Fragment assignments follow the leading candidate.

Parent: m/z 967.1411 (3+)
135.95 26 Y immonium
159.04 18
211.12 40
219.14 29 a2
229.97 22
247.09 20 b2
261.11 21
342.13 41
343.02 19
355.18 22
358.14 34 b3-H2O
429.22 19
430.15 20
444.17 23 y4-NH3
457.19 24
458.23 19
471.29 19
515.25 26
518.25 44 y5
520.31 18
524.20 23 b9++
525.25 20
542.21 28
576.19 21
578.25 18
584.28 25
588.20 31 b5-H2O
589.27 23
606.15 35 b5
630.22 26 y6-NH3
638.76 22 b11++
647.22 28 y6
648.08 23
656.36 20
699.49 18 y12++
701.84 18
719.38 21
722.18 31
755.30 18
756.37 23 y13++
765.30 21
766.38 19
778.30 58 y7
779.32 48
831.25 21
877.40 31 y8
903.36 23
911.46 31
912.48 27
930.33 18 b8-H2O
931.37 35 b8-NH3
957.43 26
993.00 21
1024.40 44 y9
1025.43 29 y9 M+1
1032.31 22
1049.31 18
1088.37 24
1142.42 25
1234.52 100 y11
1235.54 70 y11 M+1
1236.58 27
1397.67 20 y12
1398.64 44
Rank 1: M(+15.99)VEETQLTVNDLIYPLFVMEGEGQK, 0.90
Modifications: oxidation on M1 | Formula: C128H203N29O43S2 | Calculated mass: 2898.4031 Da | Bonds covered: 12 of 24 | Neutral mass: 2898.401 Da

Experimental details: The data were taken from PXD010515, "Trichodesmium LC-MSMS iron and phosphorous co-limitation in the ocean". Sample organism: Trichodesmium erythraeum IMS101. Sample conditions: strain: IMS101. For digestion, trypsin was used. Spectrometer: Orbitrap Fusion. Fragments were measured at unit resolution, so match them within 0.5 m/z.